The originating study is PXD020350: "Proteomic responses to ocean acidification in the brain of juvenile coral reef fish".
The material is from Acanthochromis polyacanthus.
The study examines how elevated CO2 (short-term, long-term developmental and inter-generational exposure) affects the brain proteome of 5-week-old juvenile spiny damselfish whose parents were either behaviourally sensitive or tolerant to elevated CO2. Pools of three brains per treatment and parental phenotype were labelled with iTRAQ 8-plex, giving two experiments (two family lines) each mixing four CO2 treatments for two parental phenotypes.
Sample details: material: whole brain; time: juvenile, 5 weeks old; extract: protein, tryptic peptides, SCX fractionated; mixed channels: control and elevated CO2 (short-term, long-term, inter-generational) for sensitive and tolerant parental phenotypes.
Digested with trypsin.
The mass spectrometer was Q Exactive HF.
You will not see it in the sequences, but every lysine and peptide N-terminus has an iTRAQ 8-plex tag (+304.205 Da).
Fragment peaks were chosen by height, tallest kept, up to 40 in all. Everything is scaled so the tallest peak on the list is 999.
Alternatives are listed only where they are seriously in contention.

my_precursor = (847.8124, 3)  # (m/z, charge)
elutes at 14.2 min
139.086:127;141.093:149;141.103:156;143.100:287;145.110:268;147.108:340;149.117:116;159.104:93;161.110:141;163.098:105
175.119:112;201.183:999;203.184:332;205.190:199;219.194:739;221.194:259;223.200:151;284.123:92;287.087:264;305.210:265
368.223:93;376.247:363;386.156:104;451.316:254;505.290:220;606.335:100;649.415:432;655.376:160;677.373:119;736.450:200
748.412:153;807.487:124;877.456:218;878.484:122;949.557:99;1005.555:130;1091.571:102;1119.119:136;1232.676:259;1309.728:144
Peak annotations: {"y1 +K": 451.316, "y3 +PT": 649.415, "y4 +S": 736.450, "y5 +A": 807.487, "y7 +AA": 949.557, "y10 +PGE": 1232.676, "b1 +A": 376.247, "b2 +E": 505.290, "b3 +T": 606.335, "b4 +A": 677.373, "b5 +A": 748.412, "b6 +E": 877.456, "b7^2 +K": 655.376, "int PGE": 284.123, "whole tag": 305.210}
Peptide call: AETAAEKPGEAAASPTK (high)
PTMs: only the fixed ones
Error: -2.4 ppm
Cleavages seen: 12 of 16
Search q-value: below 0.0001
From protein: Myristoylated alanine-rich C-kinase substrate (A0A3Q1FGA3)
Protein positions: 12-28
Species: Acanthochromis polyacanthus
Precursor neutral mass: 2540.415 Da
Order not fixed by the main ion series: P8-E10, P15-T16